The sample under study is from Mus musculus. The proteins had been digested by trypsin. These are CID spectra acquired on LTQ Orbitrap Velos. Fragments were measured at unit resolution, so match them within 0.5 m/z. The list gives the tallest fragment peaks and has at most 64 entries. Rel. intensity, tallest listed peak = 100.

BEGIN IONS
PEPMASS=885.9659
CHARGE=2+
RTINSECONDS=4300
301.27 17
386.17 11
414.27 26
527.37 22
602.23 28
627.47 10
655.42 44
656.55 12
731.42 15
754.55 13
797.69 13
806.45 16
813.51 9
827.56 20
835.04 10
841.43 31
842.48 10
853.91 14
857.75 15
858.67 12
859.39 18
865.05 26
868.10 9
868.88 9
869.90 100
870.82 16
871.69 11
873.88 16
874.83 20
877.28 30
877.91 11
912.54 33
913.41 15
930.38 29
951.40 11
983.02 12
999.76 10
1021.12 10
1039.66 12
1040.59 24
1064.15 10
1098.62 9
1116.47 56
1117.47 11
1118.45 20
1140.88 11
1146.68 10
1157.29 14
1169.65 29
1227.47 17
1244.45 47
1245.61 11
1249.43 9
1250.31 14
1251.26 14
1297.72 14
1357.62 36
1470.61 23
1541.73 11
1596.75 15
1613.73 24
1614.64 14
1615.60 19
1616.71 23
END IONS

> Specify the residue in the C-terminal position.
Arginine, R.

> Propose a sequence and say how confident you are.
[+229.1629]-ALLQWAQEQC[+125.0477]AR, probability 0.99

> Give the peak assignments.
602.23 is y4, 731.42 is y5, 859.39 is y6, 930.38 is y7, 1116.47 is y8, 1244.45 is y9, 1357.62 is y10, 1470.61 is y11, 301.27 is b1, 414.27 is b2, 527.37 is b3, 655.42 is b4, 841.43 is b5, 912.54 is b6, 1040.59 is b7, 1169.65 is b8, 1297.72 is b9, 1596.75 is b11, 1227.47 is y9-NH3, 627.47 is a4, 813.51 is a5, 877.28 is precursor-H2O++, 656.55 is b4 isotope, 842.48 is b5 isotope, 1117.47 is y8 isotope, 1245.61 is y9 isotope

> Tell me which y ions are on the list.
y4, y5, y6, y7, y8, y9, y10 and y11.

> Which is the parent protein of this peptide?
Nesprin-2 (Syne2, Q6ZWQ0), residues 188 to 199.

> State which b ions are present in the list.
b1, b2, b3, b4, b5, b6, b7, b8, b9 and b11.